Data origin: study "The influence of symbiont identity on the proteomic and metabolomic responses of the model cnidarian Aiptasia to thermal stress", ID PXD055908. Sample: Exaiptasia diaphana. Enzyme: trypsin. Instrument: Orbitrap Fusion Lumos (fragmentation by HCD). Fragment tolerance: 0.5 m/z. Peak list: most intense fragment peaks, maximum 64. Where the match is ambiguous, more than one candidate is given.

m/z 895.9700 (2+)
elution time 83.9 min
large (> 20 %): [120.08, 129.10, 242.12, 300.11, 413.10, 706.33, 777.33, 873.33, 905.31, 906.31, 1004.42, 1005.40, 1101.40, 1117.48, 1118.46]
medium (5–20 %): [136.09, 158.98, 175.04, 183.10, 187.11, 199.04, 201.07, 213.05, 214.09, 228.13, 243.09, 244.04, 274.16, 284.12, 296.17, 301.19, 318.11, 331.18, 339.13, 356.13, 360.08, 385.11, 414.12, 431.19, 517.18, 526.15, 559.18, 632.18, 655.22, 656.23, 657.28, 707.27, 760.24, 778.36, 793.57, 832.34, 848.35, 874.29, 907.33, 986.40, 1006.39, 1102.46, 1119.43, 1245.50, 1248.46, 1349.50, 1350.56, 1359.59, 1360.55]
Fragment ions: 120.08 is imm. F; 175.04 is y1+; 201.07 is b2+; 274.16 is y2+; 296.17 is b3-H2O+; 385.11 is y3-H2O+; 517.18 is y4+; 526.15 is b5-NH3+; 632.18 is y5+; 760.24 is y6+; 777.33 is a7+; 873.33 is y7+; 874.29 is y7+ isotope; 986.40 is y8+; 1101.40 is y9+; 1102.46 is y9+ isotope; 1248.46 is y10+; 1349.50 is y11+; 1350.56 is y11+ isotope
Best candidate: LSLQTFDILQDNEVR (prob. 0.99)
PTMs: none
Formula: C78H127N21O27
Monoisotopic mass: 1789.9210 Da
Bonds covered: 11 of 14
Neutral mass: 1789.925 Da
Order not fixed by the main ion series: L1-S2, L3-Q4, N12-E13